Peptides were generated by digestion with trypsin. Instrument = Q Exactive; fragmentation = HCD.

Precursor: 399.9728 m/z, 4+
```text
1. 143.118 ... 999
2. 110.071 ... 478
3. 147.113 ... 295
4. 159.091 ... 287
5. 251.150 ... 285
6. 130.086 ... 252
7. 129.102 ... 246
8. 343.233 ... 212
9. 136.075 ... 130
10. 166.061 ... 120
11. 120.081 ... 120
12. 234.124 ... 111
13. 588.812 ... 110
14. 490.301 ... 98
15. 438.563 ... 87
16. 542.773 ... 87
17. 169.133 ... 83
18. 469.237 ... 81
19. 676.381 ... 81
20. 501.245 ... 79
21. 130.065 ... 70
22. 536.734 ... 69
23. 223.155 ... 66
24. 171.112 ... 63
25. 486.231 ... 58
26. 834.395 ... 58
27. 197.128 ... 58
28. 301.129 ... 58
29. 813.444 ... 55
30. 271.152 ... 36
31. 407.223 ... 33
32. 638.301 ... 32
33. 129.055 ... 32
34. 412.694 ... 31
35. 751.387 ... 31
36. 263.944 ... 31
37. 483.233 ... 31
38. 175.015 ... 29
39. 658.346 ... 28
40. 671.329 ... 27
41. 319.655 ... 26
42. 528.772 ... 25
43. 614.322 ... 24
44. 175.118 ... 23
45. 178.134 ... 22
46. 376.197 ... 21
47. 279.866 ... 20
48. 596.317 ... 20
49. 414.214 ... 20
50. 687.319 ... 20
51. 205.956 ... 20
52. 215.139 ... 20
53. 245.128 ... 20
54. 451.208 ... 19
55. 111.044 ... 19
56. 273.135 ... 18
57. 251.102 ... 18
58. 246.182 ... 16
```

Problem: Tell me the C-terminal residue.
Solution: Lysine, i.e. K.

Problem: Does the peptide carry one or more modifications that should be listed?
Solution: None.

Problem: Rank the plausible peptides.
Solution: GILHYSLHWFPVK [very high, 99%]

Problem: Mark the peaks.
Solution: 147.113 (y1), 246.182 (y2), 343.233 (y3), 490.301 (y4), 676.381 (y5), 813.444 (y6), 407.223 (y6^2), 588.812 (y9^2), 438.563 (y10^3), 171.112 (b2), 129.102 (y1-H2O), 130.086 (y1-NH3), 143.118 (a2), 169.133 (int PV-CO), 197.128 (int PV), 223.155 (int LH-CO), 245.128 (int FP), 251.102 (int YS), 251.150 (int LH), 273.135 (int HY-CO), 301.129 (int HY), 414.214 (int LHY), 501.245 (int LHYS), 110.071 (imm(H)), 120.081 (imm(F)), 136.075 (imm(Y)), 159.091 (imm(W))